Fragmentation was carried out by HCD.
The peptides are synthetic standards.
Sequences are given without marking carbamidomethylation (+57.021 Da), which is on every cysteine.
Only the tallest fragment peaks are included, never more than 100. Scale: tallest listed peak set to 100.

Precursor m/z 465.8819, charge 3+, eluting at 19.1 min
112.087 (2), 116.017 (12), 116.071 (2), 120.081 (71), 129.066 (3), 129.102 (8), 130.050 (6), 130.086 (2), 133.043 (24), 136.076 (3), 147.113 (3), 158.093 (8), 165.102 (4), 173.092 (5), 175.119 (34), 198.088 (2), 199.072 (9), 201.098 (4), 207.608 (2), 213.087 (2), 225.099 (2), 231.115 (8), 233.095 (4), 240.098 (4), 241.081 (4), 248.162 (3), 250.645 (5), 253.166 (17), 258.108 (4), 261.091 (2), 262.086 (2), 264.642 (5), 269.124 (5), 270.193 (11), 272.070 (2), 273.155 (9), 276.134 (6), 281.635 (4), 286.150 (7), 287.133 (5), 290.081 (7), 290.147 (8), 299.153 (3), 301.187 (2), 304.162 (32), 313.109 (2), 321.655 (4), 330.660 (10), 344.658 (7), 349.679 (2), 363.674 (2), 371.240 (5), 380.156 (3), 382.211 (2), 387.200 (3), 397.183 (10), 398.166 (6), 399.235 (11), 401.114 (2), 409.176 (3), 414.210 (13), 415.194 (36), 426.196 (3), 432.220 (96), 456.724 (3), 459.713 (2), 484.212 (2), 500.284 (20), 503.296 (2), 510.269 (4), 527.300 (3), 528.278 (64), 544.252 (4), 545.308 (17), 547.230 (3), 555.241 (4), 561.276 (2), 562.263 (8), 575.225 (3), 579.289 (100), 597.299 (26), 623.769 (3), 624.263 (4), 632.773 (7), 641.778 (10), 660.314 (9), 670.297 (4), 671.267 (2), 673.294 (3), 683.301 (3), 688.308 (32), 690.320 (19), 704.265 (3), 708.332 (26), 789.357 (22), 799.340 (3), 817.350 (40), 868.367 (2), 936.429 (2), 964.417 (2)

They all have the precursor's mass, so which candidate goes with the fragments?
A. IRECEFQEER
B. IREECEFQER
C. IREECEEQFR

The answer is B.

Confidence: 99%
Fragment annotation: y1 (175.119) | y2 (304.162) | y3 (432.220) | y4 (579.289) | y4 2+ (290.147) | y5 (708.332) | y6 (868.367) | y9 2+ (641.778) | b2 (270.193) | b3 (399.235) | b4 (528.278) | b4 2+ (264.642) | b5 (688.308) | b5 2+ (344.658) | b6 (817.350) | b6 2+ (409.176) | b7 (964.417) | y1-NH3 (158.093) | y2-H2O (286.150) | y2-NH3 (287.133) | y3-H2O (414.210) | y3-NH3 (415.194) | y3-H2O 2+ (207.608) | y4-H2O (561.276) | y4-NH3 (562.263) | y4-NH3 2+ (281.635) | y5-H2O (690.320) | y9-H2O 2+ (632.773) | b2-NH3 (253.166) | b3-NH3 (382.211) | b4-H2O (510.269) | b5-H2O (670.297) | b6-H2O (799.340) | a3 (371.240) | a4 (500.284) | a5 (660.314) | a6 (789.357) | a7 (936.429) | internal QE-H2O (240.098) | internal QE (258.108) | internal EC-CO (262.086) | internal EC-H2O (272.070) | internal FQ (276.134) | internal EC (290.081) | internal REEC (575.225) | imm(R-NH3) (112.087) | imm(F) (120.081) | imm(C(cam)) (133.043)